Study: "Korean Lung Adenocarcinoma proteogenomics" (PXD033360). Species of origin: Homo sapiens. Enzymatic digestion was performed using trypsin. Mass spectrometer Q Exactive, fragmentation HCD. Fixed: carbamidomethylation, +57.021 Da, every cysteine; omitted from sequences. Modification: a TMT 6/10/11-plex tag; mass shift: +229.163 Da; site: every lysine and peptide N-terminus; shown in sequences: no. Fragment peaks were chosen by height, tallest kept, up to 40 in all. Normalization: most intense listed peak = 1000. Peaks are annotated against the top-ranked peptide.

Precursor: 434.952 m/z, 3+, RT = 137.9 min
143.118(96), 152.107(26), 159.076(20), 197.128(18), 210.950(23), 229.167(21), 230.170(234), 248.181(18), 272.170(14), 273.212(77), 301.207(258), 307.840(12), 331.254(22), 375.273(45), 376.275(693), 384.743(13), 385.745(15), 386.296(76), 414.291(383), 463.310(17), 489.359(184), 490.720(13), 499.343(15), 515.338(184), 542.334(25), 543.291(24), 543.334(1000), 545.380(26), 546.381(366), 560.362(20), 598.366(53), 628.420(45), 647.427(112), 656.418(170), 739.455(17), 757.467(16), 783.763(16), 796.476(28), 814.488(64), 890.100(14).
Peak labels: y1 (376.28); y2 (489.36); y3 (546.38); y4 (647.43); b1 (301.21); b2 (414.29); b3 (543.33); b4 (656.42); b5 (757.47); b6 (814.49); b5-18 (739.46); b6-18 (796.48); a1 (273.21); a2 (386.30); a3 (515.34); a4 (628.42); TG internal (159.08); cleaved tag (230.17)
Best match: ALELTGLK
ID confidence: 99%
Mods: only the fixed ones
Calculated mass: 1301.8324 Da
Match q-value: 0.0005
Protein: Nucleolin (NCL, P19338)
Measured neutral mass: 1301.834 Da